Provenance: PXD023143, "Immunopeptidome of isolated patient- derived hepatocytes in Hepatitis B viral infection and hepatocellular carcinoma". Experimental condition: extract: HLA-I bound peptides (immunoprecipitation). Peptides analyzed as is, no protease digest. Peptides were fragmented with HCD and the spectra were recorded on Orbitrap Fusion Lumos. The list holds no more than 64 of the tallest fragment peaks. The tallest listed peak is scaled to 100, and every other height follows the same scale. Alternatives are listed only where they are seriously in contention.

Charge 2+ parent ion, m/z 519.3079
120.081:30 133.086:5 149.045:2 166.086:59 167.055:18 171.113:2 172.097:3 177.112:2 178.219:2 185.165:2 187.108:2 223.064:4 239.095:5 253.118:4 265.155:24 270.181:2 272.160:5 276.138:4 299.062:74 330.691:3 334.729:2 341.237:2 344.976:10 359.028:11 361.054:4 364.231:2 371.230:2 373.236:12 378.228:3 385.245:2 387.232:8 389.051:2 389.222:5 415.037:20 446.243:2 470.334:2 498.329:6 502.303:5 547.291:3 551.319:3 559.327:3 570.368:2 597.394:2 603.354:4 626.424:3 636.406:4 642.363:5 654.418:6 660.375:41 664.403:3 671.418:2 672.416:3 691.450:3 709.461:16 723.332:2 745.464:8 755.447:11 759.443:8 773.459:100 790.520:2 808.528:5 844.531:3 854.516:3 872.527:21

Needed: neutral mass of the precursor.
From (m/z − 1.00728) × 2 we get 1036.601 Da.

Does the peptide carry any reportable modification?
Yes, oxidation on M1.

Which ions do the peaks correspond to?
{"y1": 166.086, "y2": 265.155, "b2": 276.138, "b3": 389.222, "b4": 502.303, "b5": 603.354, "b6": 660.375, "b6 2+": 330.691, "b7": 773.459, "b7 2+": 387.232, "b8": 872.527, "b6-H2O": 642.363, "b7-CH4SO": 709.461, "b7-H2O": 755.447, "b7-H2O 2+": 378.228, "b8-CH4SO": 808.528, "b8-H2O": 854.516, "a7": 745.464, "a8": 844.531, "int(GL)": 171.113, "int(GLV)": 270.181, "int(LTG)": 272.160, "int(TGLV)": 371.230, "int(LLTG)": 385.245, "imm F": 120.081}

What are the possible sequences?
M(ox)KLLTGLVF
Certainty: 99%

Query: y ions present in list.
y1 and y2.

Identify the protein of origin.
Serum amyloid A-1 protein (SAA1, P0DJI8), residues 1 to 9; the same sequence is also encoded elsewhere (other genes: 1).

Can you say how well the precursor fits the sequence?
Expected m/z 519.3068; deviation +2.1 ppm.

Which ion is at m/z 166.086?
Peak at m/z 166.086, assigned y1: the last residue (F), charge 1+.